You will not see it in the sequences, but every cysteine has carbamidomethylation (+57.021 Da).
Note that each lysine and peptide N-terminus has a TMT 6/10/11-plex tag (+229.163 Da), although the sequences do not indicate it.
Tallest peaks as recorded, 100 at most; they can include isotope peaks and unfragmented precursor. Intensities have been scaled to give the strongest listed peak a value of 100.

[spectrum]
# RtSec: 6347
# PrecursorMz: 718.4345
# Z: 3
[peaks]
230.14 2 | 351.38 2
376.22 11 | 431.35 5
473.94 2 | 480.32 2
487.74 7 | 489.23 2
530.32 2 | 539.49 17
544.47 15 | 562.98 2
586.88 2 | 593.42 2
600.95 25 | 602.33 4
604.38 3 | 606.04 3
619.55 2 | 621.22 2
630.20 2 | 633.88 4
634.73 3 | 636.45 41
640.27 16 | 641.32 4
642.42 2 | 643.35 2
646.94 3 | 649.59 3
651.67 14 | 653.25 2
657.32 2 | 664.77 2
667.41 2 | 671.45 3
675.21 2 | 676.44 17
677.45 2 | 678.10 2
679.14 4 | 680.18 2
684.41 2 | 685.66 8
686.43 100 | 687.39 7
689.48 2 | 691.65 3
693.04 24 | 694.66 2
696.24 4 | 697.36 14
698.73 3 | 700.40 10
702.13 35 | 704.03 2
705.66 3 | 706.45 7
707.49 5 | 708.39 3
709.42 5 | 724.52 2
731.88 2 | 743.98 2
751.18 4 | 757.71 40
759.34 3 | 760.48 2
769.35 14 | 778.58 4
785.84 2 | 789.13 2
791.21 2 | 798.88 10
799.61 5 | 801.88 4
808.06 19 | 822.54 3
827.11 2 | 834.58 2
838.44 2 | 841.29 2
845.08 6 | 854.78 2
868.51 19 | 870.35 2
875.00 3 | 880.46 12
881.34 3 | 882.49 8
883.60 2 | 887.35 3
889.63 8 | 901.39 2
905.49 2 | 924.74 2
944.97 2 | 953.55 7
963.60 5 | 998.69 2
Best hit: IHPFHILIALETYK
Conf.: confident, 99%
Close rivals: nothing close
PTMs: only the fixed ones
Molecular formula: C99[13C]8H167N21[15N]2O23
Monoisotopic mass: 2152.2814 Da
Error: +0.1 ppm
Explained intensity: 40%
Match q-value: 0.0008
Source protein: RNA-binding protein RO60 (RO60, P10155)
Residues: 319-332
Taxon: Homo sapiens
Measured neutral mass: 2152.282 Da
Order not shown by the fragments: I1-P3, F4-H5
Marked peaks:
m/z 376.22: y1
m/z 640.27: y3
m/z 769.35: y4
m/z 882.49: y5
m/z 953.55: y6
m/z 646.94: y9(2+)
m/z 789.13: y11(2+)
m/z 544.47: b7(2+)
m/z 600.95: b8(2+)
m/z 636.45: b9(2+)
m/z 693.04: b10(2+)
m/z 757.71: b11(2+)
m/z 808.06: b12(2+)
m/z 889.63: b13(2+)
m/z 798.88: b12-H2O(2+)
m/z 880.46: b13-H2O(2+)
m/z 539.49: y2 or b12(3+)
m/z 641.32: y3+i
m/z 883.60: y5+i

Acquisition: This sample is of Homo sapiens origin. The sample: material: cells; health: high grade serous ovarian cancer; extract: acetyl-lysine peptide enrichment (acetylome); multiplexed conditions: cell line pairs (platinum-sensitive and resistant), carboplatin 8 h, 24 h or vehicle, plus bridge channel. Digestion protease: trypsin. Fragmentation by CID; spectra measured on Orbitrap Fusion. Expect fragment mass errors of up to 0.5 m/z.